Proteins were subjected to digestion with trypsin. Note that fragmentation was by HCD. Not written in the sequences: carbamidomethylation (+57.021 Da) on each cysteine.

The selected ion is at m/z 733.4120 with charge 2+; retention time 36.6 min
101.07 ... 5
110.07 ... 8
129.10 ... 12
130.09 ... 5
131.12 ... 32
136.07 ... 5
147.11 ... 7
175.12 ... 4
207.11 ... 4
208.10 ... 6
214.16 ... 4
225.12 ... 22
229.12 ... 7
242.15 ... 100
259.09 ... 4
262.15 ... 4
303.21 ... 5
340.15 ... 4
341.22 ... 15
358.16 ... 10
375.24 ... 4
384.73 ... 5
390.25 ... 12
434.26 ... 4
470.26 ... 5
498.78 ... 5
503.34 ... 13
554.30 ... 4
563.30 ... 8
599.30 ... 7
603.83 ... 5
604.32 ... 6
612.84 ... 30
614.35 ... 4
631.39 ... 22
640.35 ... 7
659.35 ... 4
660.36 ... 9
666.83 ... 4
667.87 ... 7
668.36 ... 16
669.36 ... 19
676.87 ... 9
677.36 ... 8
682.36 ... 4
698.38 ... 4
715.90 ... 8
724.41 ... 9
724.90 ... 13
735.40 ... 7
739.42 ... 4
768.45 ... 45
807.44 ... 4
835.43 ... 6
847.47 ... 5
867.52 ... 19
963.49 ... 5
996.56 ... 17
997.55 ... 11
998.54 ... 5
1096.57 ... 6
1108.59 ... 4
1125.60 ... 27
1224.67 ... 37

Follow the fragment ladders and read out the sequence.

At charge 2+, a precursor m/z of 733.4120 gives a neutral mass of 1464.809 Da.

y series from the C-terminal end, starting value H2O + H+ (19.018):
y1 147.11: +128.09 = K
y2 303.21: +156.10 = R
y3 390.25: +87.04 = S
y5 631.39: +241.14 = possibly L/I + Q (order not shown)
y6 768.45: +137.06 = H
y7 867.52: +99.07 = V
y8 996.56: +129.04 = E
y9 1125.60: +129.04 = E
y10 1224.67: +99.07 = V
What remains between the final y ion and the whole peptide (MH+)? 241.15 = possibly L/I + Q (order not shown)

b series | from N-terminus | start H+ (1.007):
b2 242.15: +241.14 = possibly L/I + Q (order not shown)
b3 341.22: +99.07 = V
b4 470.26: +129.04 = E
b5 599.30: +129.04 = E
b6 698.38: +99.08 = V
b7 835.43: +137.05 = H
b8 963.49: +128.06 = Q

Given the precursor mass, the b ion at 963.49 and the y ion at 390.25 break bonds that are 113.08 apart: L/I

Sequence with mass gaps: [gap 241.14]VEEVHQLSRK. Any L could be I.

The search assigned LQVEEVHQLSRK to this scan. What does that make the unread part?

LQ weighs 241.143, for the gap of 241.14.
Whole peptide: calculated 1464.805 Da, measured 1464.809.

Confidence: high
Interpreted peaks: 147.11: y1, 303.21: y2, 390.25: y3, 631.39: y5, 768.45: y6, 384.73: y6++, 867.52: y7, 434.26: y7++, 996.56: y8, 498.78: y8++, 1125.60: y9, 563.30: y9++, 1224.67: y10, 612.84: y10++, 676.87: y11++, 242.15: b2, 341.22: b3, 470.26: b4, 599.30: b5, 698.38: b6, 835.43: b7, 963.49: b8, 660.36: b11++, 129.10: y1-H2O, 130.09: y1-NH3, 554.30: y9-H2O++, 604.32: y10-NH3++, 667.87: y11-H2O++, 668.36: y11-NH3++, 225.12: b2-NH3, 214.16: a2, 807.44: a7, 724.41: parent-H2O++, 229.12: internal-VE, 259.09: internal-EE, 340.15: internal-VEE-H2O, 358.16: internal-VEE, 101.07: immonium Q, 110.07: immonium H, 724.90: parent-H2O++ isotope